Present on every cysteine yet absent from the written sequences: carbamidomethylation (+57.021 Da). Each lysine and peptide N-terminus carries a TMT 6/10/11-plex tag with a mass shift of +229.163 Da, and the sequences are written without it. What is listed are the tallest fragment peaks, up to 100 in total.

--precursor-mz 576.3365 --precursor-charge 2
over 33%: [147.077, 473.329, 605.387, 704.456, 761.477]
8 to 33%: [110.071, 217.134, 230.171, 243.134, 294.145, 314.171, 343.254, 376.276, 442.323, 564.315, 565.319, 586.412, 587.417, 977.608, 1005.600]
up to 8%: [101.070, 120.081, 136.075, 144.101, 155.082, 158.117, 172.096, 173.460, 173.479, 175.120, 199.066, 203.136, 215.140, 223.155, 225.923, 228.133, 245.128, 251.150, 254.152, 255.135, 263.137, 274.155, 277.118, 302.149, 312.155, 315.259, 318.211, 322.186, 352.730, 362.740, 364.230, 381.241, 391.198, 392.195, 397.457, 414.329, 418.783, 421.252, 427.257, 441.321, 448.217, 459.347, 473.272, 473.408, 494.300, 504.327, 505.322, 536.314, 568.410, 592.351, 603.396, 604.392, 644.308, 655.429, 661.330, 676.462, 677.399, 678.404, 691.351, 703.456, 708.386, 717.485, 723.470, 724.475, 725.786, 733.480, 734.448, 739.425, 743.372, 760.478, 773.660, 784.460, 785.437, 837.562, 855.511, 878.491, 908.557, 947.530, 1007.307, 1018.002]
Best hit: IVYVGPFQ (prob. 99%)
Mods: only the fixed ones
Error: -0.4 ppm
Explained intensity: 60%
Cleavages seen: 7 of 7
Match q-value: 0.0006
Protein: Polyadenylate-binding protein (CHLRE_01g039300v5, A0A2K3E7A5)
Species: Chlamydomonas reinhardtii
Precursor neutral mass: 1150.658 Da
Cleavage: one end was not made by the enzyme
Stretches of unproven order: none
Peak assignments: Imm-Q at 101.07, Imm-F at 120.08, Imm-Y at 136.08, y1 at 147.08, internal GP at 155.08, internal PF-28 at 217.13, tag ion at 230.17, internal PF at 245.13, internal VGP at 254.15, internal VY at 263.14, y2-17 at 277.12, y2 at 294.15, internal GPF at 302.15, a1 at 315.26, b1 at 343.25, y3 at 391.20, a2 at 414.33, b2 at 442.32, y4 at 448.22, b3 at 605.39, a4 at 676.46, b4 at 704.46, a5 at 733.48, b5 at 761.48, a7 at 977.61, b7 at 1005.60

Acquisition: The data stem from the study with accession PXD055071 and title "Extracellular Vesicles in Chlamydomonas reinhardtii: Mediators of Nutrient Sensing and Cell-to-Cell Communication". The analysed material came from Chlamydomonas reinhardtii. The sample: material: extracellular vesicles from culture medium. Digestion of the proteins employed trypsin. Instrument: Orbitrap Fusion; fragmentation: HCD.